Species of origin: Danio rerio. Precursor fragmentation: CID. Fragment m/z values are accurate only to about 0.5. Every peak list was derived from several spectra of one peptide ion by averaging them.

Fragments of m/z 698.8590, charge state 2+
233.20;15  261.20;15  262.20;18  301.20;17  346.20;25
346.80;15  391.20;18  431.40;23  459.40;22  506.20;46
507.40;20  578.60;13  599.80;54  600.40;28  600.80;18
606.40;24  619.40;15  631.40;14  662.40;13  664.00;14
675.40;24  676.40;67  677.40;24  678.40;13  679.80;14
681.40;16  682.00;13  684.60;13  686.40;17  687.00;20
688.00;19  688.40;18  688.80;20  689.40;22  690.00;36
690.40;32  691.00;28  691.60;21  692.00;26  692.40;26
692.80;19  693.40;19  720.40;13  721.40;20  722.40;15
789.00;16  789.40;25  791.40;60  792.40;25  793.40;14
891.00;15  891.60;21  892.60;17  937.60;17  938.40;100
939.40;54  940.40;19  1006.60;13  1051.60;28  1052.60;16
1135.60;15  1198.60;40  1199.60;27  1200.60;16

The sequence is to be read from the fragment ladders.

Given a precursor m/z of 698.8590 and a charge of 2+, the neutral mass equals 1395.703 Da.

Here is the y series, read from the C-terminus and starting from water plus a proton (19.018):
y2 262.20: +243.18 = maybe D + K/Q, or E + N, or G + W, or R + S; order not shown
y3 391.20: +129.00 = E
y4 506.20: +115.00 = D
y5 619.40: +113.20 = L/I
y6 676.40: +57.00 = G
y7 791.40: +115.00 = D
y8 938.40: +147.00 = F
y9 1051.60: +113.20 = L/I
y10 1198.60: +147.00 = F
From the last y ion to the whole peptide (MH+): 198.11 = maybe P + T, or V + V; order not shown

b ions, from the N-terminus, starting at a proton (1.007):
b 346.20: +345.19 = unidentified residues
b 459.40: +113.20 = L/I
b 606.40: +147.00 = F
b 721.40: +115.00 = D
b 891.60: +170.20 = maybe A + V, or G + L/I; order not shown
b 1006.60: +115.00 = D
b 1135.60: +129.00 = E
What remains between the final b ion and the whole peptide (MH+, less water)? 243.10 = maybe D + K/Q, or E + N, or G + W, or R + S; order not shown

Partial sequence: <gap 198.11>FLFDGLDE<gap 243.18>. Any L could be I.

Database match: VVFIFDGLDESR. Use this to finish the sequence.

VV weighs 198.137, for the gap of 198.11.
SR weighs 243.133, for the gap of 243.18.
The peptide's calculated mass is 1395.703 Da.

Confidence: 99%
Annotation: 262.20 -> y_2 +SR; 391.20 -> y_3 +E; 506.20 -> y_4 +D; 619.40 -> y_5 +L; 676.40 -> y_6 +G; 791.40 -> y_7 +D; 938.40 -> y_8 +F; 1051.60 -> y_9 +I; 1198.60 -> y_10 +F; 599.80 -> y_10++; 346.20 -> b_3 +VVF; 459.40 -> b_4 +I; 606.40 -> b_5 +F; 721.40 -> b_6 +D; 891.60 -> b_8 +GL; 1006.60 -> b_9 +D; 1135.60 -> b_10 +E; 431.40 -> a_4; 690.00 -> prec-H2O++; 507.40 -> y_4 13C; 677.40 -> y_6 13C; 792.40 -> y_7 13C; 939.40 -> y_8 13C; 1052.60 -> y_9 13C; 1199.60 -> y_10 13C